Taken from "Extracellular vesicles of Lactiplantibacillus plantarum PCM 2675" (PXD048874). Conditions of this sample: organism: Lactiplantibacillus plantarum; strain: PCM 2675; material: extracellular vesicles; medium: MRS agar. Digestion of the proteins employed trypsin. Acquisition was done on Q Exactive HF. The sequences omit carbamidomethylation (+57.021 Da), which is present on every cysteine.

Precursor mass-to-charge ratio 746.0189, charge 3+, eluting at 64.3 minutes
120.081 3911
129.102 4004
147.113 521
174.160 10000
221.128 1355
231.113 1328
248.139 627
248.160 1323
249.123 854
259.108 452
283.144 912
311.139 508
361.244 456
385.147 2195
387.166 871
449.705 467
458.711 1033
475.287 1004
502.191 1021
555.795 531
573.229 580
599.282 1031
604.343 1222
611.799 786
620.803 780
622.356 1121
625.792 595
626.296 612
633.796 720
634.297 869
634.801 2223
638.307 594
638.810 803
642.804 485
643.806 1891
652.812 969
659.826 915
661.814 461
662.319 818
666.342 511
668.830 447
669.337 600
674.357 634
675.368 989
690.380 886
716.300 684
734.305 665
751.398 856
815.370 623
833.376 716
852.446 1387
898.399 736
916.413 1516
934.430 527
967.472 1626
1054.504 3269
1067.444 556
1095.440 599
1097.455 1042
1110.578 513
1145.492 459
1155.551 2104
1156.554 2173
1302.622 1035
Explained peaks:
* 147.113 = y1 +K
* 248.160 = y2 +T
* 361.244 = y3 +I
* 475.287 = y4 +N
* 622.356 = y5 +F
* 751.398 = y6 +E
* 852.446 = y7 +T
* 967.472 = y8 +D
* 1054.504 = y9 +S
* 1155.551 = y10 +T
* 1302.622 = y11 +F
* 734.305 = b7
* 833.376 = b8 +V
* 934.430 = b9 +T
* 129.102 = y1-H2O
* 604.343 = y5-H2O
* 642.804 = y11-H2O(2+)
* 259.108 = b2-NH3
* 387.166 = b3-NH3
* 502.191 = b4-NH3
* 573.229 = b5-NH3
* 716.300 = b7-H2O
* 815.370 = b8-H2O
* 916.413 = b9-H2O
* 248.139 = a2
* 120.081 = F immonium
* 1156.554 = y10 M+1
First choice: QFQDASGVTFTSDTEFNITK
Match confidence: confident
Calculated monoisotopic mass: 2235.0332 Da | Precursor mass error: +0.8 ppm | Intensity explained: 46% | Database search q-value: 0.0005 | Measured neutral mass: 2235.035 Da | Residues whose order the peaks leave open: Q1-G7